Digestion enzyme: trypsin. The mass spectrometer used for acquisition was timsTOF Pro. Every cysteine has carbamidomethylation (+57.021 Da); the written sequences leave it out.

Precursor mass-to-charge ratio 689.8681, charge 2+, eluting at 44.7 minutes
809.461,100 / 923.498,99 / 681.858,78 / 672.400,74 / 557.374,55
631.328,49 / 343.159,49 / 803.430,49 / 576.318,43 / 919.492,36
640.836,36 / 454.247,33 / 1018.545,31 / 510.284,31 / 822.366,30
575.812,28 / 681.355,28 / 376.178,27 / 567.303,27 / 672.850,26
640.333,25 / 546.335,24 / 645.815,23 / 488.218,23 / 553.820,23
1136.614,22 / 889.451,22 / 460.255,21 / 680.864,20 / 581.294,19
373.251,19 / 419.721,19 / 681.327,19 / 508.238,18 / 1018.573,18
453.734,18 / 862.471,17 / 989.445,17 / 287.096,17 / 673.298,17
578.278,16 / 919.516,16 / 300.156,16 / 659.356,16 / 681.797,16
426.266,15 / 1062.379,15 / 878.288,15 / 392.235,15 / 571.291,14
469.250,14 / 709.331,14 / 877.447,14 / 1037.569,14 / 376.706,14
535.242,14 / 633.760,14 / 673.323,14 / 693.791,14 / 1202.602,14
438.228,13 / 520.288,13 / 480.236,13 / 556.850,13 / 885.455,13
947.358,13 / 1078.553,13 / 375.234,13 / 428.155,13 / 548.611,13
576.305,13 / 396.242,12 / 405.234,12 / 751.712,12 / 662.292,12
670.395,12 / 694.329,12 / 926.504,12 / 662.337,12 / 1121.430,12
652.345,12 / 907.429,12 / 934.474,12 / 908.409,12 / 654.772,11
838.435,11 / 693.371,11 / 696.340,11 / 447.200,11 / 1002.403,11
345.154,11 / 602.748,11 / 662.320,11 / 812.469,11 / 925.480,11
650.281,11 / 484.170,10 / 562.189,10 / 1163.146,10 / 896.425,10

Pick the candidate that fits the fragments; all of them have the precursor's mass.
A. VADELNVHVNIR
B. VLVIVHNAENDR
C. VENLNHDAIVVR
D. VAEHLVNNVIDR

Option C, VENLNHDAIVVR. Matched b and y ions by option: 1 for A, 1 for B, 10 for C and 3 for D.

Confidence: secure
Annotation: 300.156: int(DAI); 343.159: b3; 373.251: y3; 405.234: y7^2+; 438.228: b4-H2O; 447.200: b8^2+; 453.734: y8-NH3^2+; 510.284: y9-NH3^2+; 557.374: y5; 567.303: y10-NH3^2+; 575.812: y10^2+; 631.328: y11-H2O^2+; 640.333: y11^2+; 640.836: y11^2+ M+1; 672.400: y6; 680.864: precursor-H2O^2+; 681.355: precursor-NH3^2+; 809.461: y7; 822.366: b7; 923.498: y8; 989.445: b9-NH3; 1018.573: y9-H2O